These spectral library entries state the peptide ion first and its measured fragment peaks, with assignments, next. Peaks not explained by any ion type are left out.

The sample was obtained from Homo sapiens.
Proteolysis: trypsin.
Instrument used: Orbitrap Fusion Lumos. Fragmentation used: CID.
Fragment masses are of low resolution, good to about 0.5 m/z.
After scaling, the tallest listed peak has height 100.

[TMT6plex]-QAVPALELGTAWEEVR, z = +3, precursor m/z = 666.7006
  peak 411.33 I=16 = b2-H2O
  peak 469.83 I=37 = b7++
  peak 521.99 I=13 = y9-H2O++
  peak 526.45 I=34 = b8++
  peak 528.43 I=39 = b3
  peak 532.36 I=18 = y4
  peak 555.01 I=17 = b9++
  peak 605.47 I=17 = b10++
  peak 632.04 I=100 = b11-H2O++
  peak 641.07 I=16 = b11++
  peak 696.53 I=14 = b5
  peak 718.45 I=54 = y5
  peak 734.18 I=16 = b12++
  peak 736.28 I=11 = y13++
  peak 789.44 I=17 = y6
  peak 890.56 I=17 = y7
  peak 912.66 I=22 = b15++
  peak 938.70 I=26 = b7
  peak 947.53 I=28 = y8
  peak 1042.63 I=12 = y9-H2O
How sure: high

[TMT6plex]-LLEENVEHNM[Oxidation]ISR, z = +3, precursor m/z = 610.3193
  peak 387.41 I=55 = y6++
  peak 501.44 I=29 = y8++
  peak 636.37 I=45 = y5
  peak 714.48 I=47 = b4
  peak 715.54 I=28 = b4 iso1
  peak 773.43 I=42 = y6
  peak 828.56 I=100 = b5
  peak 829.56 I=47 = b5 iso1
  peak 902.47 I=32 = y7
  peak 927.65 I=24 = b6
  peak 1056.70 I=40 = b7
How sure: high

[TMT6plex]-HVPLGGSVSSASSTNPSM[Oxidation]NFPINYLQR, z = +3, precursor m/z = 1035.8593
  peak 416.32 I=6 = y3
  peak 466.46 I=7 = b2
  peak 655.05 I=7 = b12++
  peak 693.51 I=17 = y5
  peak 748.72 I=36 = b14++ or y12++
  peak 805.89 I=25 = b15++ or y13++
  peak 806.53 I=26 = y6
  peak 856.09 I=6 = y14++
  peak 898.37 I=7 = b17++
  peak 903.61 I=62 = y7
  peak 904.60 I=35 = y7 iso1
  peak 971.72 I=8 = b18++
  peak 976.68 I=7 = b8
  peak 1050.66 I=13 = y8
  peak 1102.39 I=100 = b20++
  peak 1164.77 I=7 = y9
  peak 1165.73 I=6 = y9 iso1
  peak 1207.53 I=31 = b22++
  peak 1308.83 I=6 = b12
  peak 1346.09 I=31 = b24++
  peak 1495.80 I=22 = y12
  peak 1496.81 I=29 = b14
  peak 1610.89 I=22 = b15
  peak 1611.97 I=18 = b15 iso1
How sure: high

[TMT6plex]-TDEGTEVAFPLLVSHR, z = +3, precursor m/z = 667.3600
  peak 399.24 I=9 = y3
  peak 411.30 I=23 = y7++
  peak 484.91 I=15 = y8++
  peak 498.30 I=14 = y4
  peak 516.79 I=30 = b8++
  peak 520.45 I=5 = y9++
  peak 590.38 I=6 = b9++
  peak 611.39 I=13 = y5
  peak 638.81 I=4 = b10++
  peak 724.51 I=10 = y6
  peak 752.12 I=6 = b12++
  peak 778.09 I=3 = y14++
  peak 821.63 I=100 = y7
  peak 822.67 I=8 = y7 iso1
  peak 862.50 I=40 = b6
  peak 961.54 I=11 = b7
  peak 968.67 I=21 = y8
  peak 1032.61 I=39 = b8
  peak 1039.65 I=11 = y9
  peak 1179.66 I=24 = b9
How sure: high

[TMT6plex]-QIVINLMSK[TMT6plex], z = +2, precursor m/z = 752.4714
  peak 358.24 I=86 = b1
  peak 376.31 I=39 = y1
  peak 463.38 I=48 = y2
  peak 471.44 I=78 = b2
  peak 570.44 I=100 = b3
  peak 594.40 I=68 = y3
  peak 683.52 I=48 = b4
  peak 743.91 I=70 = p-H2O++
  peak 821.59 I=60 = y5
  peak 934.66 I=63 = y6
  peak 1033.80 I=50 = y7
How sure: high